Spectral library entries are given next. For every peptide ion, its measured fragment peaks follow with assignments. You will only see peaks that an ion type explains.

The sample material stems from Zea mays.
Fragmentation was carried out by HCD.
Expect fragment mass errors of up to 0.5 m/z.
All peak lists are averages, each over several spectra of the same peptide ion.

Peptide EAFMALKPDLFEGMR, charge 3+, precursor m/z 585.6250
173.14=15 <a2>
175.14=8 <y1>
183.08=6 <b2-H2O>
201.11=12 <b2>
330.18=9 <b3-H2O>
348.15=3 <b3>
363.23=16 <y3>
364.20=2 <y3 iso1>
461.24=8 <b4-H2O>
492.31=16 <y4>
532.31=7 <b5-H2O>
547.01=18 <y9^2>
603.50=2 <y10^2>
639.41=20 <y5>
640.41=4 <y5 iso1>
704.65=14 <y12^2>
752.46=20 <y6>
753.45=6 <y6 iso1>
867.53=7 <y7>
868.38=3 <y7 iso1>
946.55=3 <y8-H2O>
964.54=100 <y8>
965.51=44 <y8 iso1>
985.54=4 <b9-H2O>
1092.65=8 <y9>
1093.66=3 <y9 iso1>
1205.73=3 <y10>
ID confidence: firm

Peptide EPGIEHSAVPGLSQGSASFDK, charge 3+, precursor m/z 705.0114
147.15=38 <y1>
245.15=16 <y2-NH3>
262.16=16 <y2>
409.29=13 <y3>
496.35=26 <y4>
588.53=18 <y12-H2O^2>
597.48=62 <y12^2>
645.41=17 <b6-H2O>
654.46=19 <y6>
711.42=66 <y7>
712.44=22 <y7 iso1>
732.46=20 <b7-H2O>
803.47=53 <b8-H2O>
804.47=24 <b8-H2O iso1>
821.47=22 <b8>
902.54=100 <b9-H2O>
903.56=27 <b9-H2O iso1>
920.53=42 <b9>
921.51=21 <b9 iso1>
926.52=50 <y9>
927.60=17 <y9 iso1>
1039.69=14 <y10>
1096.60=26 <y11>
1193.64=33 <y12>
1194.61=25 <y12 iso1>
ID confidence: firm